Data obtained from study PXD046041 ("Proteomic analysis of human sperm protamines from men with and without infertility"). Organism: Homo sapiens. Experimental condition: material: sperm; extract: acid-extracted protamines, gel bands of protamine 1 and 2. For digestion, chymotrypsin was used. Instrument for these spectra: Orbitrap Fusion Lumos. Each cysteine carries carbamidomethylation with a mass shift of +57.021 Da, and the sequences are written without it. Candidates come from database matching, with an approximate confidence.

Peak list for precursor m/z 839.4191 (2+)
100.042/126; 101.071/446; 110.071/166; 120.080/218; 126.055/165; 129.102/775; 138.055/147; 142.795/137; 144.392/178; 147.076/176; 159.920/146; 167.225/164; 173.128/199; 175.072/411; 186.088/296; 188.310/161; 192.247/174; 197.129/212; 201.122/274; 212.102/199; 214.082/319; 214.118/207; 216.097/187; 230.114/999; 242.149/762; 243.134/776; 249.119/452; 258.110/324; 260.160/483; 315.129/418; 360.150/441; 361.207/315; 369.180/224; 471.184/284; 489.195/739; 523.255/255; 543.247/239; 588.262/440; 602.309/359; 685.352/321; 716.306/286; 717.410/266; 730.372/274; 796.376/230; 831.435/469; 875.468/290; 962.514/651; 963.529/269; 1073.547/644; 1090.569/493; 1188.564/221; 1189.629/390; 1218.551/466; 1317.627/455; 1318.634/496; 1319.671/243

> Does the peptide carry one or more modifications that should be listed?
No.

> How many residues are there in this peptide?
Peptide length = 16 residues.

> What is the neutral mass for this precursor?
1676.824 Da, from (m/z − 1.00728) × 2.

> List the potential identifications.
SSGQEVQSSAKEVTQL
How sure: near certain, 99%

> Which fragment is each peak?
260.160 (y2); 361.207 (y3); 717.410 (y6); 875.468 (y8); 962.514 (y9); 1090.569 (y10); 1189.629 (y11); 175.072 (b2); 360.150 (b4); 489.195 (b5); 588.262 (b6); 1218.551 (b12); 1317.627 (b13); 242.149 (y2-H2O); 243.134 (y2-NH3); 1073.547 (y10-NH3); 214.082 (b3-H2O); 471.184 (b5-H2O); 147.076 (a2); 173.128 (VT-CO internal); 186.088 (GQ internal); 201.122 (VT internal); 212.102 (TQ-H2O internal); 216.097 (QS internal); 230.114 (TQ internal); 315.129 (GQE internal); 101.071 (imm(Q)); 1318.634 (b13+i)

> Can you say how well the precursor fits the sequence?
A theoretical m/z of 839.4181 puts the error at +1.2 ppm.

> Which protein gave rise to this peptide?
Keratin, type I cytoskeletal 9 (KRT9, P35527), residues 358 to 373.